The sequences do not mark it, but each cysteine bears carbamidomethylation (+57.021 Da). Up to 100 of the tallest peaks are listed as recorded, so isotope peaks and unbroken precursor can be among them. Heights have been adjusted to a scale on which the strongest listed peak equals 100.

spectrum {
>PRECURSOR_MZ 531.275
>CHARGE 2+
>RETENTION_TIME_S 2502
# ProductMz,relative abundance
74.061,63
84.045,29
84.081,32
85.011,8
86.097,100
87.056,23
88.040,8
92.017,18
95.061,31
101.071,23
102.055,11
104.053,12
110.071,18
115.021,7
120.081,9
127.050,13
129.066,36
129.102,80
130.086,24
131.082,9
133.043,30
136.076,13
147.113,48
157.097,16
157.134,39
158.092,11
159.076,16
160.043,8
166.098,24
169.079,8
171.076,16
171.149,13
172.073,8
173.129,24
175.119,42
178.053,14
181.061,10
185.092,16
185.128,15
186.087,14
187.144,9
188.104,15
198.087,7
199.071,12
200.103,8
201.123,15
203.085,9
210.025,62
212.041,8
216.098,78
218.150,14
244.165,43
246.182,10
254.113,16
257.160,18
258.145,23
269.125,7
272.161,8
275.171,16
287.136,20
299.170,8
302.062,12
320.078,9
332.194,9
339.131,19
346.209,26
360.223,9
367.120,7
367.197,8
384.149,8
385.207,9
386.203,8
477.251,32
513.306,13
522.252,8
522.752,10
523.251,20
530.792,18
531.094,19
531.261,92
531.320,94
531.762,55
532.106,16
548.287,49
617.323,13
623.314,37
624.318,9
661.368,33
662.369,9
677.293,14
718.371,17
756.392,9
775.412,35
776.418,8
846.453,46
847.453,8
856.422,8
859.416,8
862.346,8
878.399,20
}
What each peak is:
| m/z | ion |
|---|---|
| 147.11 | y_1 +K |
| 275.17 | y_2 +Q |
| 346.21 | y_3 +A |
| 477.25 | y_4 +M |
| 548.29 | y_5 +A |
| 661.37 | y_6 +L |
| 775.41 | y_7 +N |
| 846.45 | y_8 +A |
| 216.10 | b_2 +TN |
| 287.14 | b_3 +A |
| 129.10 | y_1-18 |
| 130.09 | y_1-17 |
| 257.16 | y_2-18 |
| 258.15 | y_2-17 |
| 198.09 | b_2-18 |
| 199.07 | b_2-17 |
| 269.13 | b_3-18 |
| 384.15 | b_4-17 |
| 74.06 | a_1 |
| 188.10 | a_2 |
| 299.17 | internal-ANL |
| 84.05 | imm(Q-17) |
| 84.08 | imm(K-17) |
| 86.10 | imm(L/I) |
| 87.06 | imm(N) |
| 101.07 | imm(Q) |
| 104.05 | imm(M) |
| 662.37 | y_6 isotope |
| 776.42 | y_7 isotope |
| 847.45 | y_8 isotope |
Ranking:
1. TNANLAMAQK (confident)
Elemental formula: C43H76N14O15S | Monoisotopic mass: 1060.5335 Da | Share of listed intensity explained: 41% | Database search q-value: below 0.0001 | Neutral mass: 1060.535 Da | Residues whose order the peaks leave open: T1-N2
Likely interfering peptide: ALCTGEAGVGK/2 at m/z 531.77, with b_2 185.13, y_4 360.22, y_7 617.32, y_8 718.37, y_9 878.40

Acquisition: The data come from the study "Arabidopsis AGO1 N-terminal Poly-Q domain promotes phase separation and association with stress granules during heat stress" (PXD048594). Derived from Arabidopsis thaliana. Recorded for this sample: material: seedlings, GFP immunoprecipitate. The digest was prepared with trypsin. The instrument was Q Exactive Plus.